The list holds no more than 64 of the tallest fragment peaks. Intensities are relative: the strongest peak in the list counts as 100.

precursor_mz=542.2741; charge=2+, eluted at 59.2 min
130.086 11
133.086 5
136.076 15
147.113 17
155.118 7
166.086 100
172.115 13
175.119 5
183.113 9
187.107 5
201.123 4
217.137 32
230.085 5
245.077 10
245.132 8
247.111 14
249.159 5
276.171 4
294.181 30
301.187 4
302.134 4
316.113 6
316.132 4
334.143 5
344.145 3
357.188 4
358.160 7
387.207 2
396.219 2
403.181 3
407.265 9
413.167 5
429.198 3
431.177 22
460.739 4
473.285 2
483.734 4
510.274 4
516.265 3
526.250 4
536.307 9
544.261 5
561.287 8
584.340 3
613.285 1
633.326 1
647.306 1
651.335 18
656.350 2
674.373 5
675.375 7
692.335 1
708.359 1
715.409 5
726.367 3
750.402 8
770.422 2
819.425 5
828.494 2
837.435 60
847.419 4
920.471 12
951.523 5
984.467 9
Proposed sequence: VM[Oxidation]SVDEIFK (0.99)
Molecular formula: C48H78N10O16S; Theoretical neutral mass: 1082.5318 Da; Precursor mass error: +1.7 ppm; Intensity explained: 47%; Backbone bonds with an ion: 8 of 8; Protein match: E3 ubiquitin-protein ligase UHRF2 (Uhrf2, Q7TMI3); Protein positions: 300-308; Taxon: Mus musculus; Order taken from the database: none
Identified fragments: 130.09: y1-NH3, 147.11: y1, 183.11: b2-CH4SO, 247.11: b2, 276.17: y2-H2O, 294.18: y2, 302.13: internal SVD, 316.13: b3-H2O, 334.14: b3, 344.15: internal VDE, 358.16: internal DEI, 407.27: y3, 431.18: internal SVDE, 483.73: y8-H2O(2+), 510.27: prec-CH4SO(2+), 536.31: y4, 613.29: b6-CH4SO, 633.33: y5-H2O, 651.34: y5, 726.37: b7-CH4SO, 750.40: y6, 819.43: y7-H2O, 837.44: y7, 920.47: y8-CH4SO, 984.47: y8

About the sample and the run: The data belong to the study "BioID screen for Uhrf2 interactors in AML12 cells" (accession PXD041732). Organism: Mus musculus. Recorded for this sample: strain: AML12; material: hepatocyte cell line cells; genotype: doxycycline-inducible Uhrf2-BioID; treatment: doxycycline + MG-132; dose: doxycycline 10 ug/ml, MG-132 5 uM; medium: DMEM, 10% FBS, 1% penicillin/streptomycin, 50 uM biotin; extract: streptavidin pull-down of biotinylated proteins. Cleaved with trypsin. The instrument was Q Exactive HF.